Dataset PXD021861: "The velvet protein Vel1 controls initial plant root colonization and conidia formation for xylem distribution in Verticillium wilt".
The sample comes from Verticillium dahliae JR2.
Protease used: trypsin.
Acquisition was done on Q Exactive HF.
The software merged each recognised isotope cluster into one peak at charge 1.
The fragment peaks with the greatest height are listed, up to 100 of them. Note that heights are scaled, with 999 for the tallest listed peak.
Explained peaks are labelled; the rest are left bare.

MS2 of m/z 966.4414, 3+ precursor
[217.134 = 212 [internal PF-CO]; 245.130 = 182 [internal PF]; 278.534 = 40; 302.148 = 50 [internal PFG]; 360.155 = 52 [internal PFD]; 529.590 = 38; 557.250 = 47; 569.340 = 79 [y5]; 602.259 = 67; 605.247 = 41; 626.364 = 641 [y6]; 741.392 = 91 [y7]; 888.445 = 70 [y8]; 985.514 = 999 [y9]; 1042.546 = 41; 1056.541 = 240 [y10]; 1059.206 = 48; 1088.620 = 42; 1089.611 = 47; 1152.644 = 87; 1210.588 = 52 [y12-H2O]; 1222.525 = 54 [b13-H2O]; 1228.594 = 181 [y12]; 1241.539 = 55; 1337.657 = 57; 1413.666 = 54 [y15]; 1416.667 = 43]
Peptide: SPFGNASSFGNSSPFGGAGDAPFDGPPTVR, 0.90
Mods: none | Error: -1.0 ppm | Share of listed intensity explained: 82% | Bonds covered: 8 of 29 | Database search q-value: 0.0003